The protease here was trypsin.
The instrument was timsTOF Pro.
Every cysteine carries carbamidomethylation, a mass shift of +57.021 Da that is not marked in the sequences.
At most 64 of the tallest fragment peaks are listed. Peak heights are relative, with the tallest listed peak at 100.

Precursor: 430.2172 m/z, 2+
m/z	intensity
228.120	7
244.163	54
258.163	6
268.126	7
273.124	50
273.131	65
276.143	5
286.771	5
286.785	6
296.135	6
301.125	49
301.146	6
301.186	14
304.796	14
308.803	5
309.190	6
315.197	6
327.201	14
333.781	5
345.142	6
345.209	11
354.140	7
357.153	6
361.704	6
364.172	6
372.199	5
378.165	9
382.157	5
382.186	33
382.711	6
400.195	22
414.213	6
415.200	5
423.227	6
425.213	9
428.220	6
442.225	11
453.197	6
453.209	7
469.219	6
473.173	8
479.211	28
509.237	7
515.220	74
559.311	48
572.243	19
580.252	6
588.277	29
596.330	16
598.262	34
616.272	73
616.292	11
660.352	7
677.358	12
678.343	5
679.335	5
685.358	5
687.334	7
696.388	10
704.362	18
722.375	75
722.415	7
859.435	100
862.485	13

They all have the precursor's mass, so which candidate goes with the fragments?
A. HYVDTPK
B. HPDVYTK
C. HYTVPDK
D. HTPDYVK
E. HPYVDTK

Answer: A
b and y ions with a match: 8 for A, 1 for B, 3 for C, 1 for D and 1 for E.

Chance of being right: 95%
Annotation: 244.16 = y2; 273.13 = a2; 301.13 = b2; 327.20 = y3-H2O; 345.21 = y3; 372.20 = a3; 378.17 = internal-YVD; 382.19 = b3-H2O; 400.20 = b3; 442.23 = y4-H2O; 479.21 = internal-YVDT; 515.22 = b4; 559.31 = y5; 588.28 = a5; 598.26 = b5-H2O; 616.27 = b5; 704.36 = y6-H2O; 722.38 = y6